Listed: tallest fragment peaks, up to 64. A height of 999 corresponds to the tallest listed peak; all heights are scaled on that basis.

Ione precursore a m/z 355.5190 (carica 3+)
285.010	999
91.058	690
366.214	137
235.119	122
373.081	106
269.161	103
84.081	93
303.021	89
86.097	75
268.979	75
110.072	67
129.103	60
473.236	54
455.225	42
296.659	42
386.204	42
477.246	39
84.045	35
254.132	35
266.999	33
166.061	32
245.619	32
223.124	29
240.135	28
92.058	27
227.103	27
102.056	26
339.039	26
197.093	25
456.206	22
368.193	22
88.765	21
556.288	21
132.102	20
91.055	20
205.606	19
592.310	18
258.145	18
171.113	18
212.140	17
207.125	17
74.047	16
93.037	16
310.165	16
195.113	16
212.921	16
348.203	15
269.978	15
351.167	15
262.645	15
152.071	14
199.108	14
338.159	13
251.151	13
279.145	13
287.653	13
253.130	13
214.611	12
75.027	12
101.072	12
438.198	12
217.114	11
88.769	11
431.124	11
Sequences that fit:
1. KEQSPEPHL, probability 99%
PTMs: none
Monoisotopic mass: 1063.5298 Da
Error: +5.0 ppm
Intensity explained: 25%
Backbone bonds with an ion: 6 of 8
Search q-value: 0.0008
Source protein: Zinc finger protein 691 (ZNF691, Q5VV52)
Position in protein: 36-44
Measured neutral mass: 1063.535 Da
Order not shown by the fragments: K1-E2, P5-E6
Explained peaks: 366.214 = y_3, 269.161 = y_2, 84.081 = immonium K-NH3, 86.097 = immonium L/I, 110.072 = immonium H, 473.236 = b_4, 455.225 = b_4-H2O, 296.659 = y_5++, 386.204 = b_3, 477.246 = y_4-H2O, 84.045 = immonium E-H2O, 240.135 = b_2-H2O, 102.056 = immonium E, 456.206 = b_4-NH3, 368.193 = b_3-H2O, 132.102 = y_1, 592.310 = y_5, 258.145 = b_2, 348.203 = y_3-H2O, 251.151 = y_2-H2O, 287.653 = y_5-H2O++, 101.072 = immonium Q

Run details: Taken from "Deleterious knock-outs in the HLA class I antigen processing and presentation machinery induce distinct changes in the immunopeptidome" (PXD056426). Sample source (organism): Homo sapiens. Proteolytic digestion was not part of the sample preparation. Tandem mass spectra were obtained on Q Exactive HF by means of HCD fragmentation.